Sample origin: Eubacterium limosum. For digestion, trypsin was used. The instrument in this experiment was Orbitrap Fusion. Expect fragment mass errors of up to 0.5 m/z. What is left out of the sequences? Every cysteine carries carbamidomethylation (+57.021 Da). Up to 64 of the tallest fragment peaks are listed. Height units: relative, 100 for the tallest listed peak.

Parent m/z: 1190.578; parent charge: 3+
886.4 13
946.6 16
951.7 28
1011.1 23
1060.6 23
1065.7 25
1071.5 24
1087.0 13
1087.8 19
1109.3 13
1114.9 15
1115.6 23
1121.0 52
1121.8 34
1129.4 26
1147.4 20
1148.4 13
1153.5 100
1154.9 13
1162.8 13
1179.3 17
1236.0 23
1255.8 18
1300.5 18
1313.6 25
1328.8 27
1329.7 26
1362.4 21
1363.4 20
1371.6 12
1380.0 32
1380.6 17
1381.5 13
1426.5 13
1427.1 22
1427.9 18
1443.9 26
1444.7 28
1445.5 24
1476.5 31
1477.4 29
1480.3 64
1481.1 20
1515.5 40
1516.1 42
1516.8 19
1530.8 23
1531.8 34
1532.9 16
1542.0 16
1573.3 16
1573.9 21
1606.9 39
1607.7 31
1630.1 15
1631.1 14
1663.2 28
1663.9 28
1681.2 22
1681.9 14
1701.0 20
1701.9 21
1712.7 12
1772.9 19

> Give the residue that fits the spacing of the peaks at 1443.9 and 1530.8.
For a gap of 86.9, the match is serine (S), with residue mass 87.0.

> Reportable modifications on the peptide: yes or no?
No, there is none to report.

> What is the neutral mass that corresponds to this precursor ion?
Result 3568.712 Da; calc: (m/z − 1.00728) × 3.

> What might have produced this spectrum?
LPTNDAAECEVIKEEVAGLSDHMNVEVMEIVK - almost certain, 99%

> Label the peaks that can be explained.
ion	m/z
y16++	886.4
y8	946.6
y9	1060.6
y20++	1129.4
b23++	1255.8
b12	1313.6
y11	1328.8
y11 isotope	1329.7
b25++	1362.4
y24++	1380.0
y12	1443.9
b27++	1476.5
y27++	1515.5
y13	1530.8
b28++	1542.0
y29++	1630.1
b30++	1663.2
b15-H2O	1681.9
y15	1701.0
y15 isotope	1701.9
b31++	1712.7

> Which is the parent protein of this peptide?
Electron transfer flavoprotein subunit alpha (B2M23_01170, A0A0U3GD27), residues 172 to 203.

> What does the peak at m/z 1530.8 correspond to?
Peak m/z 1530.8 -> y13: the last 13 residues (SDHMNVEVMEIVK), charge 1+.